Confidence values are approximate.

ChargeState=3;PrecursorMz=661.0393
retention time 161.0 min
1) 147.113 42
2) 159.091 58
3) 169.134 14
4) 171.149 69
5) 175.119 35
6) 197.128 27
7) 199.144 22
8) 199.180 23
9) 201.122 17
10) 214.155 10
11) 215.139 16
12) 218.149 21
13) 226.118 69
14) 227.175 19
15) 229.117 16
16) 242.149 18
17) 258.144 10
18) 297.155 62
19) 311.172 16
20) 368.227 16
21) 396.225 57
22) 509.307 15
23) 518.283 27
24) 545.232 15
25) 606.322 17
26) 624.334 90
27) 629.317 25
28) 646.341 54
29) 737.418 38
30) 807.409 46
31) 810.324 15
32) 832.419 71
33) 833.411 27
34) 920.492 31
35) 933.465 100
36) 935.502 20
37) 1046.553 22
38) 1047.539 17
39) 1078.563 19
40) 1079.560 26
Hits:
#1 VVPQAVLDLLTWQELEK, probability 90%
Formula: C92H149N21O27
Calculated monoisotopic mass: 1980.0932 Da
Share of listed intensity explained: 56%
From protein: E3 ubiquitin-protein ligase HECTD3 (Hectd3, Q3U487)
Protein positions: 725-741
Taxon: Mus musculus
Neutral mass: 1980.096 Da
Assigned peaks:
147.113  y1
159.091  immonium W
171.149  a2
199.144  b2
258.144  y2-H2O
297.155  internal PQA
396.225  internal VPQA
509.307  internal PQAVL
518.283  y4
545.232  internal TWQE
624.334  internal PQAVLD
629.317  y5-NH3
646.341  y5
832.419  y6
933.465  y7
1046.553  y8

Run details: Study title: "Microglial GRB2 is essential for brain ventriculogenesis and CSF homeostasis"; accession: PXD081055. Sample: Mus musculus. The sample: material: whole brain; genotype: wild type (Grb2 fl/fl control). Proteolysis was carried out with trypsin. Acquisition: HCD on Q Exactive Plus.